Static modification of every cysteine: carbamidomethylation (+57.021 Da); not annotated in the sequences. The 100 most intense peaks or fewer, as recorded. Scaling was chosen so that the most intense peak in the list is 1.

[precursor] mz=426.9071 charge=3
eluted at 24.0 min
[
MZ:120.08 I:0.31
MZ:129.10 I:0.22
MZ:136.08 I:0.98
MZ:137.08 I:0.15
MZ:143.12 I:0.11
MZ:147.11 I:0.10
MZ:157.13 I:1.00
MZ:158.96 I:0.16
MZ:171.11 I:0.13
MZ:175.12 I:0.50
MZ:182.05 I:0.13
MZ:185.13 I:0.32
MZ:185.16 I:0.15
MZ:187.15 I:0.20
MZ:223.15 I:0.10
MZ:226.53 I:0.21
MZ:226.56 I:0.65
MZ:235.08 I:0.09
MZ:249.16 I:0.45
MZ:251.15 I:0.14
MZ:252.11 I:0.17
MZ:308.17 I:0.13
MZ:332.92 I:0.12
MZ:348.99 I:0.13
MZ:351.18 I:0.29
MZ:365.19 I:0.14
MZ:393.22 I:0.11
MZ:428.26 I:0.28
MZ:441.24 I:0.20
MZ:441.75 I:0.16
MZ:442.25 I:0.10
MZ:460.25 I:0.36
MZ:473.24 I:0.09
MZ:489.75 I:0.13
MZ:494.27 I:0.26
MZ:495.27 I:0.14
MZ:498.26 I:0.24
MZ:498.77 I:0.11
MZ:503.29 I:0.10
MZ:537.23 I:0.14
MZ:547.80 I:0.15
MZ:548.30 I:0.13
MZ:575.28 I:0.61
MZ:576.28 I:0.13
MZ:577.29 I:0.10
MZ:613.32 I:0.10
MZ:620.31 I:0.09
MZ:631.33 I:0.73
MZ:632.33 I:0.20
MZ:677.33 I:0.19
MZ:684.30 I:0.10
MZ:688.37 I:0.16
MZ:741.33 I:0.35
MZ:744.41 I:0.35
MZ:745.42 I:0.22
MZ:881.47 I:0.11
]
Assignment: ALVNHLHTFAR
Probability correct: 99%
Calculated mass: 1277.6993 Da
Precursor error: +0.1 ppm
Protein match: Intradiol ring-cleavage dioxygenases domain-containing protein (FOMPIDRAFT_1123737, S8FNJ1)
Residues: 66-76
Precursor neutral mass: 1277.699 Da
Assigned peaks:
120.08  F immonium
157.13  a2
175.12  y1
185.13  b2
351.18  VNH internal
365.19  NHL internal
393.22  y3
441.24  y7++
441.75  y7++ isotope
442.25  y7++ 2nd isotope
489.75  y8-NH3++
494.27  y4
495.27  y4 isotope
498.26  y8++
498.77  y8++ isotope
547.80  y9++
548.30  y9++ isotope
613.32  y5-H2O
631.33  y5
632.33  y5 isotope
744.41  y6
745.42  y6 isotope
881.47  y7

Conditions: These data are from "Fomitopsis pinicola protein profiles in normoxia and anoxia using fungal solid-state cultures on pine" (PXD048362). organism=Fomitopsis pinicola. Protease used: trypsin. The data come from Orbitrap Exploris 480.